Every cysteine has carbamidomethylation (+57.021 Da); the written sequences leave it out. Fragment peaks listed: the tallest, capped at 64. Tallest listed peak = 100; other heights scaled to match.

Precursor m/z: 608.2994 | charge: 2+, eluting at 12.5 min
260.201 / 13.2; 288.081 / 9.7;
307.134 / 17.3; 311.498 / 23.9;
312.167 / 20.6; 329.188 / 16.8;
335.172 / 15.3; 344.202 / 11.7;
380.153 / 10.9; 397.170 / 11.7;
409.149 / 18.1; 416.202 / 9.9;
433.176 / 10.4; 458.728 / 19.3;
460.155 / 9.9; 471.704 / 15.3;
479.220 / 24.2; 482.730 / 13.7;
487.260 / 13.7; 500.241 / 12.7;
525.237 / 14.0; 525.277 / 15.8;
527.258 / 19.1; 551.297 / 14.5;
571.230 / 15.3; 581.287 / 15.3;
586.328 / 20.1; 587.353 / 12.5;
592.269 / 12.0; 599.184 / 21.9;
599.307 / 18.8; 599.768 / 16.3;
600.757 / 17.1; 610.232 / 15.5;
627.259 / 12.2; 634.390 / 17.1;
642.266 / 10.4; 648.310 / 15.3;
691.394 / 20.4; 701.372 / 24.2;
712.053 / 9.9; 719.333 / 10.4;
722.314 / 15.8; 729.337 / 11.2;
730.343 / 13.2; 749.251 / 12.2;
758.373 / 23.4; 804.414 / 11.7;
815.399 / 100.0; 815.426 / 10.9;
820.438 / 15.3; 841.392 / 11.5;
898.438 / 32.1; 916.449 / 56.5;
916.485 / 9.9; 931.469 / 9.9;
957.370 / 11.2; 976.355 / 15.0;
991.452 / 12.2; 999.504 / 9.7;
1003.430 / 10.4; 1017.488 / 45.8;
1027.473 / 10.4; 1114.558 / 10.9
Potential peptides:
* TPTTGGDVASGPR, firm, 99%
Calculated mass: 1214.5891 Da | Cleavages seen: 8 of 12
Ion assignments: 312.167 is y3-NH3, 329.188 is y3, 458.728 is y10++, 487.260 is y5, 500.241 is y11-H2O++, 586.328 is y6, 599.307 is precursor-H2O++, 729.337 is b8, 758.373 is y8, 815.399 is y9, 898.438 is y10-H2O, 916.449 is y10, 999.504 is y11-H2O, 1017.488 is y11, 1114.558 is y12

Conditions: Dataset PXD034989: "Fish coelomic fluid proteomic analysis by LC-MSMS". The sample was digested using trypsin. Spectrometer: timsTOF Pro.